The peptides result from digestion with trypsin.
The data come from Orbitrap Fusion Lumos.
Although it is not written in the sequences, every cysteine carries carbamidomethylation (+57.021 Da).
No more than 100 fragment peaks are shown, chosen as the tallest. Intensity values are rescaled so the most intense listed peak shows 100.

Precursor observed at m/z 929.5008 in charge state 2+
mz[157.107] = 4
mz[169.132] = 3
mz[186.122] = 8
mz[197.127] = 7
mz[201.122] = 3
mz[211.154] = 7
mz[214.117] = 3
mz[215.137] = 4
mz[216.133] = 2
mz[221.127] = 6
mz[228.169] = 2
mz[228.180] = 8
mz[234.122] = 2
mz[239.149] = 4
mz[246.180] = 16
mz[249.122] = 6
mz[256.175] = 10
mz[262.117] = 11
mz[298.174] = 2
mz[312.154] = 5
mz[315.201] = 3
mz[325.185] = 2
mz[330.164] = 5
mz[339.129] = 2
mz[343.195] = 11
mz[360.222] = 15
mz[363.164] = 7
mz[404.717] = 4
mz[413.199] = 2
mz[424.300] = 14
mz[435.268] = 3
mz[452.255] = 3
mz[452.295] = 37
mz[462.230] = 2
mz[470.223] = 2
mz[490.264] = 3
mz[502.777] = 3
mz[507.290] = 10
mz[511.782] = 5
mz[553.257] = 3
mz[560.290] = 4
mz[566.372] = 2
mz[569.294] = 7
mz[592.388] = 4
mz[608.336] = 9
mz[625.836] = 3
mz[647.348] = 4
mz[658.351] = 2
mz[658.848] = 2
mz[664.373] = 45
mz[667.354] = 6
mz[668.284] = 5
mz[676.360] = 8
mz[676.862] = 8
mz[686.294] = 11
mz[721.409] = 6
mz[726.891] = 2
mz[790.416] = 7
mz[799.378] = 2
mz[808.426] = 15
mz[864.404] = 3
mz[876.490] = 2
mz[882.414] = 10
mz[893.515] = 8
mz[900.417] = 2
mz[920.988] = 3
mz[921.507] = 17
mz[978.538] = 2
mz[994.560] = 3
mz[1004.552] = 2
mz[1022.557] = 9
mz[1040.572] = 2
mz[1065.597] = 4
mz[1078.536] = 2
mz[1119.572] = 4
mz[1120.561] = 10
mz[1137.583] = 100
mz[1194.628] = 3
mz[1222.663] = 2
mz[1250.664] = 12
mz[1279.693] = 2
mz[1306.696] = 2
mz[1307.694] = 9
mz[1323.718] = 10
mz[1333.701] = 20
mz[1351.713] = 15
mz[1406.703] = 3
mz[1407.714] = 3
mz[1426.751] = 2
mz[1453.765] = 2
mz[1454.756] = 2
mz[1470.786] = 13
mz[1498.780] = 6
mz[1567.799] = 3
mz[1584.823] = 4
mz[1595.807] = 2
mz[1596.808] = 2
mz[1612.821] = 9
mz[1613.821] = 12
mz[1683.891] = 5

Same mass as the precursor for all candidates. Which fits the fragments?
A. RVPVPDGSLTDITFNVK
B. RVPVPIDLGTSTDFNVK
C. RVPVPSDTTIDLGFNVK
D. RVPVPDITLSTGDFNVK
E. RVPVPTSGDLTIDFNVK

RVPVPDGSLTDITFNVK, labeled A.

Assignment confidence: high, 99%
Marked peaks: 169.132 [int. VP-CO], 186.122 [int. NV-CO], 197.127 [int. VP], 201.122 [int. SL], 214.117 [int. NV], 215.137 [int. LT], 221.127 [int. TF-CO], 228.169 [y2-H2O], 228.180 [a2], 234.122 [int. FN-CO], 239.149 [b2-NH3], 246.180 [y2], 249.122 [int. TF], 256.175 [b2], 262.117 [int. FN], 312.154 [int. VPD], 330.164 [int. LTD], 343.195 [y3-NH3], 360.222 [y3], 363.164 [int. TFN], 404.717 [b8²⁺], 424.300 [a4], 435.268 [b4-NH3], 452.255 [b9-H2O²⁺], 452.295 [b4], 462.230 [int. TFNV], 470.223 [int. PDGSL], 490.264 [y4-NH3], 502.777 [b10-H2O²⁺], 507.290 [y4], 511.782 [b10²⁺], 553.257 [int. PVPDGS], 560.290 [b11-H2O²⁺], 569.294 [b11²⁺], 608.336 [y5], 625.836 [b12²⁺], 647.348 [b6-NH3], 664.373 [b6], 667.354 [b13-H2O²⁺], 676.360 [b13²⁺], 676.862 [b13²⁺ 13C], 790.416 [b8-H2O], 808.426 [b8], 893.515 [a9], 920.988 [precursor-NH3²⁺], 921.507 [b9], 994.560 [a10], 1004.552 [b10-H2O], 1022.557 [b10], 1119.572 [b11-H2O], 1120.561 [b11-NH3], 1137.583 [b11], 1194.628 [y11], 1222.663 [a12], 1250.664 [b12], 1323.718 [a13], 1333.701 [b13-H2O], 1351.713 [b13], 1406.703 [y13], 1407.714 [y13 13C], 1470.786 [a14], 1498.780 [b14], 1584.823 [y15-H2O], 1595.807 [b15-NH3], 1596.808 [b15-NH3 13C], 1612.821 [b15], 1613.821 [b15 13C], 1683.891 [y16-H2O]